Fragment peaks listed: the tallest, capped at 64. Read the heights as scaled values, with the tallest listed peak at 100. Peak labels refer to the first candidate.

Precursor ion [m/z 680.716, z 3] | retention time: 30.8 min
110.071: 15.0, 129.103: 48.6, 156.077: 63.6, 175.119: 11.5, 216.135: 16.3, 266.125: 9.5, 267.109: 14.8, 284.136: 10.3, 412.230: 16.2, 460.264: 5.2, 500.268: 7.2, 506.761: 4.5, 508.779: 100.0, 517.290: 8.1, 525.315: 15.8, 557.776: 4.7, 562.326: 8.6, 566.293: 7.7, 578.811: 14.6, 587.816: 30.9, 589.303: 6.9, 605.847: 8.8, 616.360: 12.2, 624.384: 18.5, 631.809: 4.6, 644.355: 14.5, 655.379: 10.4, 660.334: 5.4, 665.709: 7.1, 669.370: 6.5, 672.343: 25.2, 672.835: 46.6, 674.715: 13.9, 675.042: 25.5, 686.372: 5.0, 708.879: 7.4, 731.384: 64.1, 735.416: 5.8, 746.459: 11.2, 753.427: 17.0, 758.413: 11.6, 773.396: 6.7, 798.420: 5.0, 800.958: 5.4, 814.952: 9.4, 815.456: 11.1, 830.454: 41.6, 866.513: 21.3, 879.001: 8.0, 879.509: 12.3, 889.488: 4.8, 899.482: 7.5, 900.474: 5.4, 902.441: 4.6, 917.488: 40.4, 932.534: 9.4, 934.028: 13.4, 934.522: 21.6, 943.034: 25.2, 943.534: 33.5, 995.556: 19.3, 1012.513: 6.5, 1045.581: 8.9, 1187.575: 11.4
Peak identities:
| m/z | ion |
|---|---|
| 156.077 | y1 |
| 284.136 | y2 |
| 412.230 | y3 |
| 525.315 | y4 |
| 624.384 | y5 |
| 753.427 | y6 |
| 866.513 | y7 |
| 995.556 | y8 |
| 562.326 | y9++ |
| 605.847 | y10++ |
| 655.379 | y11++ |
| 517.290 | b4 |
| 616.360 | b5 |
| 731.384 | b6 |
| 830.454 | b7 |
| 917.488 | b8 |
| 1045.581 | b9 |
| 587.816 | b10++ |
| 644.355 | b11++ |
| 708.879 | b12++ |
| 758.413 | b13++ |
| 814.952 | b14++ |
| 879.001 | b15++ |
| 943.034 | b16++ |
| 266.125 | y2-H2O |
| 267.109 | y2-NH3 |
| 735.416 | y6-H2O |
| 500.268 | b4-NH3 |
| 899.482 | b8-H2O |
| 578.811 | b10-H2O++ |
| 934.028 | b16-H2O++ |
| 934.522 | b16-NH3++ |
| 889.488 | a8 |
| 674.715 | precursor-H2O+++ |
| 675.042 | precursor-NH3+++ |
| 216.135 | internal-SK |
| 110.071 | immonium H |
| 815.456 | b14++ 13C |
| 879.509 | b15++ 13C |
| 943.534 | b16++ 13C |
Interpretation: RVNFVDVSKELEVLKQH
How sure: confident, 99%
Next best: n/a
Mods: none | Chemical formula: C91H150N26O27 | Explained intensity: 67% | Protein: Replication protein A (rpa, Q6LYF9) | Location: 626-642

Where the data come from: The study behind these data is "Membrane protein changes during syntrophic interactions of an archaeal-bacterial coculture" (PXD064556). The study covers Nitratidesulfovibrio vulgaris str. Hildenborough and Methanococcus maripaludis S2. Experimental condition: treatment: monoculture; material: whole cells; medium: CCMA medium, anaerobic, 37 °C; time: stationary phase. Digestion protease: trypsin. Fragmentation was carried out by HCD, with Orbitrap Exploris 480 as the instrument.